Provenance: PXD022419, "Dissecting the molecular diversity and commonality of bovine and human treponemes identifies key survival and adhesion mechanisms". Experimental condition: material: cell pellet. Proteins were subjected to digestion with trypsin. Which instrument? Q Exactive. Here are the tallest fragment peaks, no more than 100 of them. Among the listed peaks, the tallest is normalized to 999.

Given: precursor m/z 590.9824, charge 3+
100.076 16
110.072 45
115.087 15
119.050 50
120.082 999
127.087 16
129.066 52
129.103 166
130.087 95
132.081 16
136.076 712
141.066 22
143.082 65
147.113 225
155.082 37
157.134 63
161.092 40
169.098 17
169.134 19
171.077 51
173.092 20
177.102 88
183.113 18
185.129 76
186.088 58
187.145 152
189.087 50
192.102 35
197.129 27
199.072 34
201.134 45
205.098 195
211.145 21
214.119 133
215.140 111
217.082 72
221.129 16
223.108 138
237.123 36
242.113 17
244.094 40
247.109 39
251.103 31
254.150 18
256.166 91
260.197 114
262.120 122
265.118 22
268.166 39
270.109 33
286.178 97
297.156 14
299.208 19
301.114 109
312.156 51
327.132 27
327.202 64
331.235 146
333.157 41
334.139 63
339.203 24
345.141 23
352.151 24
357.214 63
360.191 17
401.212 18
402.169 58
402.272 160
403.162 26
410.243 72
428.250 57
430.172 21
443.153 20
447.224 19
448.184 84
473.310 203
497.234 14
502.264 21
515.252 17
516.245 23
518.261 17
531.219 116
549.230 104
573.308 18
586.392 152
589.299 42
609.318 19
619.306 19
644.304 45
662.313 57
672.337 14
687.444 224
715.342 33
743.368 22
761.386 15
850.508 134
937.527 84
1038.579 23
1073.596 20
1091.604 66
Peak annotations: 147.113 -> y1 +K | 260.197 -> y2 +L | 331.235 -> y3 +A | 402.272 -> y4 +A | 473.310 -> y5 +A | 586.392 -> y6 +L | 687.444 -> y7 +T | 850.508 -> y8 +Y | 937.527 -> y9 +S | 1038.579 -> y10 +T | 205.098 -> b2 +FG | 262.120 -> b3 +G | 333.157 -> b4 +A | 448.184 -> b5 +D | 549.230 -> b6 +T | 662.313 -> b7 +L | 129.103 -> y1-H2O | 130.087 -> y1-NH3 | 1091.604 -> y11-H2O | 430.172 -> b5-H2O | 531.219 -> b6-H2O | 644.304 -> b7-H2O | 715.342 -> b8-H2O | 177.102 -> a2 | 115.087 -> internal-AA-CO | 129.066 -> internal-GA | 143.082 -> internal-AA | 155.082 -> internal-AT-H2O | 157.134 -> internal-LA-CO | 161.092 -> internal-TS-CO | 171.077 -> internal-TS-H2O | 173.092 -> internal-AT | 185.129 -> internal-LA | 186.088 -> internal-GGA | 187.145 -> internal-TL-CO | 189.087 -> internal-TS | 197.129 -> internal-TL-H2O | 199.072 -> internal-DT-H2O | 214.119 -> internal-AAA | 215.140 -> internal-TL | 217.082 -> internal-DT | 223.108 -> internal-SY-CO | 237.123 -> internal-YT-CO | 244.094 -> internal-GAD | 247.109 -> internal-YT-H2O | 251.103 -> internal-SY | 256.166 -> internal-LAA | 265.118 -> internal-YT | 268.166 -> internal-TLA-H2O | 286.178 -> internal-TLA | 301.114 -> internal-GGAD | 327.202 -> internal-LAAA | 334.139 -> internal-TSY-H2O | 345.141 -> internal-GADT | 352.151 -> internal-TSY | 357.214 -> internal-TLAA | 120.082 -> Imm-F | 136.076 -> Imm-Y
Candidate sequences:
1. FGGADTLATSYTLAAALK (near certain)
Mods: none
Formula: C80H127N19O26
Monoisotopic mass: 1769.9200 Da
Backbone bonds with an ion: 16 of 17
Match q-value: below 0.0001
Source protein: Electron transfer flavoprotein subunit beta (etfB, A0A0B7GYW9)
Protein positions: 89-106
Measured neutral mass: 1769.925 Da